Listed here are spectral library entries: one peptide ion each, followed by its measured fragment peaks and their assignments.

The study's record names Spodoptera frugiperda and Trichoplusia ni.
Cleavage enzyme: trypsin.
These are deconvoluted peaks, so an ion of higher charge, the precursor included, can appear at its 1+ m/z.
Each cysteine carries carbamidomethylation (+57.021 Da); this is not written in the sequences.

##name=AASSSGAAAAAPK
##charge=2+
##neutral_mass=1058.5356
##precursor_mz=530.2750
Peak	m/z	relative abundance	Ion
1	998.484	0.12
2	917.471	0.31	y11
3	899.459	0.04	y11-H2O
4	881.448	0.09
5	830.436	0.29	y10
6	794.414	0.08
7	743.404	0.54	y9
8	725.394	0.18	y9-H2O
9	674.307	0.03	b9
10	656.375	0.60	y8
11	603.271	0.07	b8
12	599.353	0.20	y7
13	587.280	0.04
14	585.261	0.07	b8-H2O
15	569.266	0.03
16	567.251	0.06
17	558.250	0.04
18	532.234	0.04	b7
19	528.314	0.38	y6
20	516.242	0.07
21	514.225	0.05	b7-H2O
22	498.231	0.05
23	496.216	0.06
24	482.235	0.09
25	461.198	0.04	b6
26	457.278	0.22	y5
27	455.224	0.05
28	445.202	0.04
29	443.189	0.06	b6-H2O
30	429.209	0.14
31	425.178	0.05
32	413.215	0.10
33	411.198	0.08
34	406.718	0.05	y10-H2O(2+)
35	386.240	0.18	y4
36	385.219	0.05
37	374.169	0.04
38	368.194	0.04
39	358.173	0.08
40	354.141	0.05
41	342.177	0.13
42	340.163	0.07
43	315.203	0.37	y3
44	299.135	0.14	b4-H2O
45	297.156	0.05
46	285.156	0.07	AAAA internal
47	281.124	0.08
48	272.172	0.64
49	271.140	0.09	GAAA internal
50	245.077	0.05
51	244.165	1.00	y2
52	244.094	0.11
53	240.134	0.04	AAP internal
54	230.113	0.27	b3
55	228.098	0.08
56	226.155	0.18	y2-H2O
57	226.118	0.05
58	226.083	0.09
59	217.082	0.10
60	216.098	0.11	SGA internal
61	214.118	0.05	AAA internal
62	214.082	0.04
63	212.103	0.19	b3-H2O
64	210.087	0.04
65	200.103	0.07	GAA internal
66	199.071	0.06
67	198.088	0.11	SGA-H2O internal
68	188.092	0.04
69	187.071	0.05
70	185.092	0.17
71	184.108	0.03
72	181.060	0.05
73	175.119	0.26
74	175.071	0.22	SS internal
75	173.092	0.07
76	171.076	0.05
77	170.092	0.02
78	169.097	0.07	AP internal
79	169.061	0.03
80	159.076	0.15	AS internal
81	158.092	0.05
82	157.097	0.07
83	157.061	0.18	SS-H2O internal
84	155.082	0.04
85	147.113	0.19	y1
86	147.076	0.23	SS-CO internal
87	145.097	0.14
88	145.061	0.05	SG internal
89	143.082	0.89	b2
90	141.102	0.04	AP-CO internal
91	141.065	0.02	AS-H2O internal
92	136.076	0.03
93	131.081	0.04	AS-CO internal
94	130.086	0.08	y1-NH3
95	129.102	0.29	y1-H2O
96	129.066	0.18	GA internal
97	126.055	0.02
98	116.071	0.03
99	115.087	0.88	a2
100	110.072	0.35
P(correct): 0.99

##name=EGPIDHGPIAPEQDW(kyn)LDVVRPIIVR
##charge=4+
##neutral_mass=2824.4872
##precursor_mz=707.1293
Peak	m/z	relative abundance	Ion
1	2177.210	0.03	y19
2	1910.054	0.09	y16
3	1839.010	1.00	y15
4	1821.990	0.16	y15-NH3
5	1741.958	0.42	y14
6	1723.951	0.17	y14-H2O
7	1706.924	0.07
8	1674.851	0.04
9	1612.915	0.47	y13
10	1595.895	0.25	y13-NH3
11	1484.858	0.37	y12
12	1412.709	0.04
13	1369.834	0.35	y11
14	1318.686	0.07
15	1280.617	0.03
16	1251.636	0.03
17	1181.638	0.03
18	1179.757	0.11	y10
19	1154.589	0.03
20	1143.549	0.06
21	1066.674	0.10	y9
22	1053.543	0.04
23	1049.645	0.04	y9-NH3
24	1035.556	0.03
25	987.491	0.15	b10
26	982.498	0.03
27	969.474	0.17	b10-H2O
28	959.484	0.04
29	951.645	0.25	y8
30	947.422	0.05
31	941.481	0.03
32	916.450	0.06	b9
33	898.442	0.17	b9-H2O
34	889.492	0.04
35	880.467	0.05
36	870.449	0.09
37	848.354	0.03
38	801.421	0.04
39	785.358	0.08	b8-H2O
40	783.337	0.03
41	776.399	0.03
42	733.417	0.04
43	731.433	0.04
44	719.314	0.04
45	710.355	0.03
46	701.395	0.13
47	688.303	0.16	b7-H2O
48	649.292	0.03	b6
49	637.347	0.03
50	631.284	0.09	b6-H2O
51	618.269	0.03
52	603.282	0.03
53	597.408	0.08	y5
54	597.278	0.05
55	559.322	0.03
56	520.251	0.05	PIDHG internal
57	492.256	0.07
58	476.262	0.03
59	444.734	0.03
60	430.245	0.10
61	387.196	0.05
62	355.163	0.04	PEQ internal
63	336.155	0.03
64	318.111	0.03
65	310.112	0.03	DHG internal
66	298.139	0.03	APE internal
67	265.115	0.11
68	261.121	0.05
69	260.197	0.06
70	258.108	0.03	EQ internal
71	253.093	0.04	DH internal
72	244.166	0.03
73	242.150	0.03
74	240.097	0.05	EQ-H2O internal
75	237.123	0.11
76	233.165	0.03
77	233.129	0.03
78	229.117	0.03	ID internal
79	227.103	0.15	PE internal
80	214.154	0.04
81	201.124	0.05	ID-CO internal
82	199.108	0.17	PE-CO internal
83	197.128	0.03
84	187.072	0.15	b2
85	183.149	0.06
86	183.055	0.03
87	175.119	0.24	y1
88	171.113	0.03
89	169.134	0.03
90	169.097	0.06	AP internal
91	159.076	0.12	a2
92	147.113	0.13
93	141.102	0.05	AP-CO internal
94	141.066	0.08
95	136.076	0.14
96	133.043	0.03
97	130.086	0.07
98	129.102	0.11
99	120.081	0.21
100	110.072	0.17	imm(H)
P(correct): 0.85